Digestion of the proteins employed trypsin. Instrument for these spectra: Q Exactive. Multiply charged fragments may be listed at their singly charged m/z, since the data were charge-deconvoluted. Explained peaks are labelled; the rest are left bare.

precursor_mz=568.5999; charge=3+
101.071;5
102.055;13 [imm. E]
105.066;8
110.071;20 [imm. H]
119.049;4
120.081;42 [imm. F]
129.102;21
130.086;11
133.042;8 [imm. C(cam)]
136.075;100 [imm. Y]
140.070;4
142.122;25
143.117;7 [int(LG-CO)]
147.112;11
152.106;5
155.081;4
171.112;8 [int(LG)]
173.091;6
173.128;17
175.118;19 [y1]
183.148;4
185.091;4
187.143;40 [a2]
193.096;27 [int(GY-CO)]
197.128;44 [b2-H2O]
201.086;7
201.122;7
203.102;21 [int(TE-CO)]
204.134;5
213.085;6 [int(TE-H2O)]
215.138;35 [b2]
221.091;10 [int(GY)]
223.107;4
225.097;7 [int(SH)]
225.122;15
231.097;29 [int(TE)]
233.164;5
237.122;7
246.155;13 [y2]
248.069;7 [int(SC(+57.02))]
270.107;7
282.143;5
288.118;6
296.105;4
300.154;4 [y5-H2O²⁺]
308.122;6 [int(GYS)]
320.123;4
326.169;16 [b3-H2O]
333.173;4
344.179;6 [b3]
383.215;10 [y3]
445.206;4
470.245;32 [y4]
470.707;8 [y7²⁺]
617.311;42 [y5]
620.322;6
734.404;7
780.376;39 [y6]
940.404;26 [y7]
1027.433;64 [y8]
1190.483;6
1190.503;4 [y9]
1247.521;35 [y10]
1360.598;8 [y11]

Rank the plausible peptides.
1. ITELGYSC(+57.02)YFSHAR (0.99)

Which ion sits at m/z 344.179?
At m/z 344.179: b3, corresponding to the first 3 residues (ITE), charge 1+.

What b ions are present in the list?
b2 and b3.

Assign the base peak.
The ion observed at m/z 136.075 is imm. Y. It represents the immonium ion of tyrosine.

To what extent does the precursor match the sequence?
From the calculated m/z, 568.5997, an error of +0.3 ppm follows.